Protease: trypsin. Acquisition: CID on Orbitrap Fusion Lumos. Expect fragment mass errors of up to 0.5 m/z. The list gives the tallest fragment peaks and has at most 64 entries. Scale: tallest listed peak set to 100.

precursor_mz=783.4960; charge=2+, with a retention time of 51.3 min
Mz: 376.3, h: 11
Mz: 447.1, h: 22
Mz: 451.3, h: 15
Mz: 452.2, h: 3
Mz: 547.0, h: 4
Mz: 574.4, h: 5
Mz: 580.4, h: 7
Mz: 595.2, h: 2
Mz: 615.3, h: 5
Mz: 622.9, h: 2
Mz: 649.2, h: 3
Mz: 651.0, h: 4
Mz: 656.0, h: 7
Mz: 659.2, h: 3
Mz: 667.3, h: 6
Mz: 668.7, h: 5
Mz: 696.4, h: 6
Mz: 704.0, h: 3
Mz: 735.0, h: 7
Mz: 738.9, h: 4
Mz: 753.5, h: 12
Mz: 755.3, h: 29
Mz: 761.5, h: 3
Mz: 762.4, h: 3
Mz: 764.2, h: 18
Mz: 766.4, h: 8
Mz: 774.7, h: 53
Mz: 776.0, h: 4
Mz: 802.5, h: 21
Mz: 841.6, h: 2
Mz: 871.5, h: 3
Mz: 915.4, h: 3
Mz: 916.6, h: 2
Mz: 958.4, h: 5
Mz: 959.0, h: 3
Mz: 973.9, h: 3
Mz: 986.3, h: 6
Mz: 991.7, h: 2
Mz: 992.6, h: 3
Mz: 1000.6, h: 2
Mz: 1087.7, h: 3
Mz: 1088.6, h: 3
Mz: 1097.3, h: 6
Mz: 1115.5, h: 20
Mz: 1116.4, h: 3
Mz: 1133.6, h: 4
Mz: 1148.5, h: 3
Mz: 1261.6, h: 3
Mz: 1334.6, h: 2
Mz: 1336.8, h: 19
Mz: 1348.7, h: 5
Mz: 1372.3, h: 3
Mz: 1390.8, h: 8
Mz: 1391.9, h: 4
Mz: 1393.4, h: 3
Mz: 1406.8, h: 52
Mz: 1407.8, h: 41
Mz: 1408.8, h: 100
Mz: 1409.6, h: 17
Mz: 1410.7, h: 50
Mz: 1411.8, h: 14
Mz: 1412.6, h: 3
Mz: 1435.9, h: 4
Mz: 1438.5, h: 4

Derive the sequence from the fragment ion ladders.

Given a precursor m/z of 783.4960 and a charge of 2+, the neutral mass equals 1564.977 Da.

With water plus a proton (19.018) as the starting point, the y ladder from the C-terminus reads:
y1 451.3: +432.3 = K(+304.21)
y2 580.4: +129.1 = E
y4 764.2: +183.8 = perhaps A + L/I, or P + S (order unknown)
y6 992.6: +228.4 = perhaps D + L/I, or E + V, or M + P, or N + N (order unknown)
y7 1148.5: +155.9 = R
From: last y ion; to: whole peptide (MH+); difference: 417.5 = L/I with the terminal +304.21

b series, read from the N-terminus, beginning at a proton (1.007):
b2 574.4: +573.4 = perhaps L/I + R, after taking off the terminal +304.21 (order unknown)
b4 802.5: +228.1 = perhaps D + L/I, or E + V, or M + P, or N + N (order unknown)
b5 915.4: +112.9 = L/I
b7 1115.5: +200.1 = perhaps A + E, or L/I + S, or T + V (order unknown)
Interval from the last b ion to the full peptide (MH+ less H2O): 432.5 = K(+304.21)

Joining the ladders at b 915.4 and y 580.4: 71.2 = A

So far the sequence reads (tmtpro)-LR[228.1]LAEK(tmtpro), with masses in place of the unread parts. Leu and Ile weigh the same, so both are written L.

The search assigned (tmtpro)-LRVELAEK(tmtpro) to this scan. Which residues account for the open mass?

- VE: calculated 228.111, observed 228.1
Peptide mass: 1564.980 Da (calculated).

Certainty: very strong
Peak assignments:
parent-H2O++	774.7
y5++	447.1
b4	802.5
b7	1115.5
y4	764.2
y1	451.3
y2	580.4
b2	574.4
b5	915.4
y1 isotope	452.2
b7 isotope	1116.4
y6	992.6
y7	1148.5
b5 isotope	916.6